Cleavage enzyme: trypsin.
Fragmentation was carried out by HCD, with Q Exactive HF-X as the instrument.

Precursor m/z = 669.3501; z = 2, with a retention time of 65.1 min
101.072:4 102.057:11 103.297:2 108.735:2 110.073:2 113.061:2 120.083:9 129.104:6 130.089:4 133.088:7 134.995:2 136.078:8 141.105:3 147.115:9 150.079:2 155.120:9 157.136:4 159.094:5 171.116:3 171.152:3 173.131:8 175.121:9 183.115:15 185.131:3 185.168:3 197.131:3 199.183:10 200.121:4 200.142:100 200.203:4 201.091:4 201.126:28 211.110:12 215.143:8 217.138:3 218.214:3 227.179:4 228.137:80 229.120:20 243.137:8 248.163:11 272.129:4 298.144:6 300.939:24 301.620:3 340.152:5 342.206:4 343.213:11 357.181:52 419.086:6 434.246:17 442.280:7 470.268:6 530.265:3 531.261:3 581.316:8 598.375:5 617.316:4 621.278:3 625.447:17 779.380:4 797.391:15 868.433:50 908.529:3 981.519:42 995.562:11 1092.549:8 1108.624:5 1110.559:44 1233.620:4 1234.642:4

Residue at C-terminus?
Lysine [K].

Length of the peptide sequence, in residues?
Number of residues: 11.

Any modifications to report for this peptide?
No, none.

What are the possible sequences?
NLEIAESFWTK
Confidence: confident, 99%

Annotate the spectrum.
147.115 [y1+], 248.163 [y2+], 434.246 [y3+], 581.316 [y4+], 797.391 [y6+], 868.433 [y7+], 981.519 [y8+], 1110.559 [y9+], 228.137 [b2+], 357.181 [b3+], 470.268 [b4+], 129.104 [y1-H2O+], 130.089 [y1-NH3+], 779.380 [y6-H2O+], 1092.549 [y9-H2O+], 211.110 [b2-NH3+], 340.152 [b3-NH3+], 200.142 [a2+], 157.136 [IA-CO internal], 185.131 [IA internal], 201.091 [AE internal], 215.143 [LE-CO internal], 243.137 [LE internal], 102.057 [Imm-E], 120.083 [Imm-F], 159.094 [Imm-W]

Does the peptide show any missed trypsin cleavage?
Missed cleavages: none.

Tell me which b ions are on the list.
b2, b3 and b4.

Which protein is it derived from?
Lactoylglutathione lyase related lyase (C122C_0951, A0A9Q3SY66, Leuconostoc gasicomitatum), residues 19 to 29.

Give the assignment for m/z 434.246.
The ion y3+ accounts for m/z 434.246: the last 3 residues (WTK), charge 1+.